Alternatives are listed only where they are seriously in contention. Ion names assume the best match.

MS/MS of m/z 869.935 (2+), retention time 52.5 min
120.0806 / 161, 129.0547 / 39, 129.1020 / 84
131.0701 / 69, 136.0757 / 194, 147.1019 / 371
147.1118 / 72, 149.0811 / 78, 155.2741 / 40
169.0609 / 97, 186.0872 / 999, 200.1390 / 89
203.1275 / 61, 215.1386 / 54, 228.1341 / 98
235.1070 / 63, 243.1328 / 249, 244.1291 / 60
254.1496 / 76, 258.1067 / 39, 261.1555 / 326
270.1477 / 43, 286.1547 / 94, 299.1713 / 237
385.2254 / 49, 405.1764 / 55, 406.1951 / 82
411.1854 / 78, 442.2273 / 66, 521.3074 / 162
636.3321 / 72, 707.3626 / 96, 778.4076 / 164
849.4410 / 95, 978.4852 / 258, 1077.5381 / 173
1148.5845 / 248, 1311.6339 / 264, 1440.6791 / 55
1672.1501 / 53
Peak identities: 147.1118 [y1]; 261.1555 [y2]; 521.3074 [y4]; 636.3321 [y5]; 707.3626 [y6]; 778.4076 [y7]; 849.4410 [y8]; 978.4852 [y9]; 1077.5381 [y10]; 1148.5845 [y11]; 1311.6339 [y12]; 1440.6791 [y13]; 186.0872 [b2]; 299.1713 [b3]; 129.1020 [y1-H2O]; 244.1291 [y2-NH3]; 169.0609 [b2-NH3]; 411.1854 [b4-NH3]; 200.1390 [int(NL-CO)]; 215.1386 [int(LE-CO)]; 228.1341 [int(NL)]; 235.1070 [int(YA)]; 243.1328 [int(LE)]; 258.1067 [int(AAD)]; 405.1764 [int(AADF)]; 406.1951 [int(LEY)]; 120.0806 [F immonium]; 136.0757 [Y immonium]
Putative IDs:
1. ANLEYAVEAAADFLNK (secure)
Theoretical neutral mass: 1737.8574 Da
Matched intensity: 82%
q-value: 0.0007
Measured neutral mass: 1737.855 Da
Stretches of unproven order: A1-N2, F13-L14

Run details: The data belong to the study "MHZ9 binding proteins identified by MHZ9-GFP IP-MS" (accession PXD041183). The sample was obtained from Oryza sativa. Experimental condition: material: etiolated seedlings; treatment: ethylene; dose: 10 μL/L; time: 8 h ethylene, 2-day-old seedlings; extract: GFP-Trap immunoprecipitation. Proteins were digested with trypsin. The instrument was Q Exactive.